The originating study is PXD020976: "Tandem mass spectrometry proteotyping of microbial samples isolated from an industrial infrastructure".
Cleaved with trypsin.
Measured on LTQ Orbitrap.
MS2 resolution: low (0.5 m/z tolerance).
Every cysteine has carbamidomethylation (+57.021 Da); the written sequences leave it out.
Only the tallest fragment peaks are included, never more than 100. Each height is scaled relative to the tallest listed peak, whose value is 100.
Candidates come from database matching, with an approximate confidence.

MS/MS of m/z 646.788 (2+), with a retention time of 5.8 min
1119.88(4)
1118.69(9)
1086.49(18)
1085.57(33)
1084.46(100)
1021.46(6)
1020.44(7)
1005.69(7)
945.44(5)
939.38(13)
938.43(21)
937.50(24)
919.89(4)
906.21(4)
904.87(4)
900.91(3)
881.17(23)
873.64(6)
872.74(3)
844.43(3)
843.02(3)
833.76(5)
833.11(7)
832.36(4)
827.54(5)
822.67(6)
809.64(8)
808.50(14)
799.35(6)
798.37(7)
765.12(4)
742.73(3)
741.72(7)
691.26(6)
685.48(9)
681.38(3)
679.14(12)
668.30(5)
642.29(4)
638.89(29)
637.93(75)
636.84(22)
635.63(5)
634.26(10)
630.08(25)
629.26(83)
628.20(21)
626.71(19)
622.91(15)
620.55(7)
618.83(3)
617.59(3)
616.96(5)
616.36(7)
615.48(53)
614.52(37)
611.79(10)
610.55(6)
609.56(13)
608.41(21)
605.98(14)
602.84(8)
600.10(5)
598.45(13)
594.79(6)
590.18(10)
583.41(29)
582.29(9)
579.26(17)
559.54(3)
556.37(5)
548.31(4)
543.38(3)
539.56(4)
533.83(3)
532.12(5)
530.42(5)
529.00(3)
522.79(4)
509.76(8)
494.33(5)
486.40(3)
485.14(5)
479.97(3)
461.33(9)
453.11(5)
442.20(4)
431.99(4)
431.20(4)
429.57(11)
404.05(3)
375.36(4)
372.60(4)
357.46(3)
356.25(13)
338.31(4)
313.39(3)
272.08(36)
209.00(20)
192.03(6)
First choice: AHFEEAM(+15.99)SQAR
Match confidence: very strong
Mods: oxidation on M7
Formula: C53H81N17O19S
Monoisotopic mass: 1291.5615 Da
Backbone bonds with an ion: 7 of 10
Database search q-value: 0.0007
Protein: Cell division control protein Cdc48 (LEL_03115, A0A168IT16)
Position in protein: 754-764
Order not fixed by the main ion series: A1-H2, S8-A10
What each peak is:
mz,ion
461.33,y4
608.41,y5
808.50,y7
937.50,y8
1084.46,y9
209.00,b2
356.25,b3
614.52,b5
685.48,b6
832.36,b7
1118.69,b10
338.31,b3-H2O
637.93,p-H2O++
809.64,y7 iso1
1085.57,y9 iso1
1119.88,b10 iso1